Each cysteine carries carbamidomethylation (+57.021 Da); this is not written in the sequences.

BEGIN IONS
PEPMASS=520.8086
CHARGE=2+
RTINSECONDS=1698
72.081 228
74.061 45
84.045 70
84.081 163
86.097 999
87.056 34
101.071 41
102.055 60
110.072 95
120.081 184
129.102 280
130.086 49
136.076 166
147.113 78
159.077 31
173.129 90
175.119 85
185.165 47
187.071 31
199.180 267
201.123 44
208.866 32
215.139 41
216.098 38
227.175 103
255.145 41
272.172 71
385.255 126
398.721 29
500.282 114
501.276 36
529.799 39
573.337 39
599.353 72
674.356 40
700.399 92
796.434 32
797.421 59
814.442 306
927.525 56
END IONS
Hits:
1) ILNTVDIPR: 99%
Chemical formula: C46H81N13O14; Calculated mass: 1039.6026 Da; Error: +0.1 ppm; Matched intensity: 66%; Bonds covered: 8 of 8; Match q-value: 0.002
Marked peaks:
72.081 → imm. V
74.061 → imm. T
86.097 → imm. L/I
87.056 → imm. N
173.129 → internal-TV-CO
175.119 → y1
199.180 → a2
201.123 → internal-TV
216.098 → internal-NT
227.175 → b2
255.145 → y2-NH3
272.172 → y2
385.255 → y3
398.721 → y7-H2O++
500.282 → y4
599.353 → y5
700.399 → y6
796.434 → y7-H2O
797.421 → y7-NH3
814.442 → y7
927.525 → y8

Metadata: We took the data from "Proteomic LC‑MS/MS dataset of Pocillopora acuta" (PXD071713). Sample from Pocillopora acuta. Experimental condition: material: whole larvae (pool of 10); time: planula larva. Proteolytic enzyme: trypsin. MS instrument: Q Exactive HF | fragmentation: HCD.